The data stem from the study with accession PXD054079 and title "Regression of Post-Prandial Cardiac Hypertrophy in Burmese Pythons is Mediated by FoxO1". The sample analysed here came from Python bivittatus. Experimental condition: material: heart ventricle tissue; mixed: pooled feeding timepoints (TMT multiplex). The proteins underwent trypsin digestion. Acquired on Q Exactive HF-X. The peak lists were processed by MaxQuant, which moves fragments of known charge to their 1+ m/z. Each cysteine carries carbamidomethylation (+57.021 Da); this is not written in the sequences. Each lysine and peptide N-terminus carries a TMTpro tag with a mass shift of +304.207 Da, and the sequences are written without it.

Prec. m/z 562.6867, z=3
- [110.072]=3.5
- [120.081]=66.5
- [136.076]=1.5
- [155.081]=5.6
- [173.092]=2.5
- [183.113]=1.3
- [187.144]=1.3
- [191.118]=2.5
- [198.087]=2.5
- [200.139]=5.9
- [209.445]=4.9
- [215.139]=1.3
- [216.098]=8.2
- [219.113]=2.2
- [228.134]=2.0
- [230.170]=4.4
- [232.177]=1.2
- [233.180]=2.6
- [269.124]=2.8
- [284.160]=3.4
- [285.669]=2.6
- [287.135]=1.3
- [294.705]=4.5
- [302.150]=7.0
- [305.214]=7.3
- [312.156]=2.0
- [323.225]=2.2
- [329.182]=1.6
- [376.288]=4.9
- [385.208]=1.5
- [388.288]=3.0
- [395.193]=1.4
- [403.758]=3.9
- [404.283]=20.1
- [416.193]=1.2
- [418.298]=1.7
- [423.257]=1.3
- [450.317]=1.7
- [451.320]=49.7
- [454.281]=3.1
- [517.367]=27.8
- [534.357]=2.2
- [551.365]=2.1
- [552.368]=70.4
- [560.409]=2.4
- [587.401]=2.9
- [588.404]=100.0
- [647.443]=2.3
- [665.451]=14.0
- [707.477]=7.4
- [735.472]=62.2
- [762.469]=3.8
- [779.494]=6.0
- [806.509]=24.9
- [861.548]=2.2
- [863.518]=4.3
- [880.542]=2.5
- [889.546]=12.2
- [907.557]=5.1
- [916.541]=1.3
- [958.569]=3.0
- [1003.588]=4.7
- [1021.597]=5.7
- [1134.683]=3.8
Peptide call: VLAFATNLTK (prob. 99%)
Monoisotopic mass: 1685.0373 Da
Share of listed intensity explained: 89%
Backbone bonds with an ion: 9 of 9
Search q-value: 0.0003
Protein: Armadillo repeat-containing protein 10 isoform X1 (ARMC10, A0A9F2QUN5)
Protein's organism: Python bivittatus
Fragment ions: 451.32 [y1], 552.37 [y2], 665.45 [y3], 779.49 [y4], 880.54 [y5], 404.28 [b1], 517.37 [b2], 588.40 [b3], 735.47 [b4], 806.51 [b5], 907.56 [b6], 1021.60 [b7], 1134.68 [b8], 534.36 [y2-H2O], 647.44 [y3-H2O], 762.47 [y4-NH3], 863.52 [y5-NH3], 889.55 [b6-H2O], 1003.59 [b7-H2O], 376.29 [a1], 560.41 [a3], 707.48 [a4], 155.08 [int AT-H2O], 173.09 [int AT], 187.14 [int LT-CO], 191.12 [int AF-CO], 198.09 [int TN-H2O], 200.14 [int NL-CO], 215.14 [int LT], 216.10 [int TN], 219.11 [int AF], 228.13 [int NL], 269.12 [int ATN-H2O], 287.14 [int ATN], 329.18 [int TNL], 120.08 [immonium F], 305.21 [intact tag]